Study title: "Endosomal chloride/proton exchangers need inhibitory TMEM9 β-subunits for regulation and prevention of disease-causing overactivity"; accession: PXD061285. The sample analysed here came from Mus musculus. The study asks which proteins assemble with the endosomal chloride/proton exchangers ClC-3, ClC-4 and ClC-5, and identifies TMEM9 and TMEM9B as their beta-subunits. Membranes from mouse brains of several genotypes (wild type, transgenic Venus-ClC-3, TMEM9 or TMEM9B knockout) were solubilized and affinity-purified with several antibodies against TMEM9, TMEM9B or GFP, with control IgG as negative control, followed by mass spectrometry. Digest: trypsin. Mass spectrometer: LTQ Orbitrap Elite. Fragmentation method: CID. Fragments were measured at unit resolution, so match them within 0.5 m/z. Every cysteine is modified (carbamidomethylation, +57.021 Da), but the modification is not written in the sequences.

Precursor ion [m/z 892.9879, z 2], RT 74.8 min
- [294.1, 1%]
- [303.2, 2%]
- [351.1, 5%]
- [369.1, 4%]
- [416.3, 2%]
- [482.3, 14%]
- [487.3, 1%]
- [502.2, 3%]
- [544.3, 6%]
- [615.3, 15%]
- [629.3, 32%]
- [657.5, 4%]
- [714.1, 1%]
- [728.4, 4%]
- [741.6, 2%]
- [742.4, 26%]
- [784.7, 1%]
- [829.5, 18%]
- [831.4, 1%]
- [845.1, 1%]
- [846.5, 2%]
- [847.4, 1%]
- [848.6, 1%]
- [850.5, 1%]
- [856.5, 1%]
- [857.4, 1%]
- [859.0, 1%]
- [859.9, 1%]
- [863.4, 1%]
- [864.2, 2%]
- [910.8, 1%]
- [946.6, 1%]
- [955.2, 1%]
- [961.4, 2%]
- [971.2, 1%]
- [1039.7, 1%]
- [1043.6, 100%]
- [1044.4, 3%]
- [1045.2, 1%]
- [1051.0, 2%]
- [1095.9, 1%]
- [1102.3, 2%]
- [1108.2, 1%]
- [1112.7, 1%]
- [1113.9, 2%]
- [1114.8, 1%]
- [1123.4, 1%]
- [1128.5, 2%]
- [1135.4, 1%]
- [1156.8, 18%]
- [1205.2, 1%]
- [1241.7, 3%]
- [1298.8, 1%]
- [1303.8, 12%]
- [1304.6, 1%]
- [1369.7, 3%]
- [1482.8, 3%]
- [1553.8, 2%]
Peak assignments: 303.2 y3, 487.3 y5, 544.3 y6, 657.5 y7, 728.4 y8, 1043.6 y11, 1156.8 y12, 1303.8 y13, 829.5 y17^2, 369.1 b4, 482.3 b5, 629.3 b6, 742.4 b7, 1241.7 b12, 1369.7 b14, 1482.8 b15, 1553.8 b16, 351.1 b4-H2O, 1044.4 y11 iso1, 1304.6 y13 iso1
Sequence: [Formyl]-VPSGLFIPSMAIGAIAGR - very likely
Elemental formula: C81H133N21O22S
Monoisotopic mass: 1783.9655 Da
Precursor mass error: -2.4 ppm
Explained intensity: 79%
Protein match: H(+)/Cl(-) exchange transporter 3 (Clcn3, P51791)
Precursor neutral mass: 1783.961 Da
Stretches of unproven order: P2-G4, P8-M10, G17-R18